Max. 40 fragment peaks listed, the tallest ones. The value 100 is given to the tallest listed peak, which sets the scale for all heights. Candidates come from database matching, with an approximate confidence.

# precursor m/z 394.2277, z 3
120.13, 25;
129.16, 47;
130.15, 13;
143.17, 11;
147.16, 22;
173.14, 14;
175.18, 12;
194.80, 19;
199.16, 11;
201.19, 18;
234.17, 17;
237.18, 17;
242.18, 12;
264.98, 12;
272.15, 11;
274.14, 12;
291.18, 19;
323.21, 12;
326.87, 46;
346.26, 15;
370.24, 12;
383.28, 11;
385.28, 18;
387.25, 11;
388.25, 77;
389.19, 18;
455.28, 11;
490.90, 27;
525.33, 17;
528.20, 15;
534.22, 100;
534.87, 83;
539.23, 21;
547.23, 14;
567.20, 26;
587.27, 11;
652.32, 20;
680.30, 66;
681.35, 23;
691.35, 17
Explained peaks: 147.16 is y1 | 234.17 is y2 | 291.18 is y3 | 388.25 is y4 | 194.80 is y4(2+) | 455.28 is y8(2+) | 490.90 is y9(2+) | 534.22 is y10(2+) | 201.19 is b2 | 272.15 is b3 | 680.30 is b6 | 129.16 is y1-H2O | 274.14 is y3-NH3 | 370.24 is y4-H2O | 173.14 is a2 | 389.19 is y4 iso1 | 681.35 is b6 iso1
Candidates, best first:
#1 LSAH(cam)TILPGSK (prob. 0.70)
#2 anything else (prob. 0.30)
Observed mass: 1179.661 Da

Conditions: Enzymatic digestion was performed using trypsin. MS/MS fragmentation: HCD. MS2 resolution: low (0.5 m/z tolerance).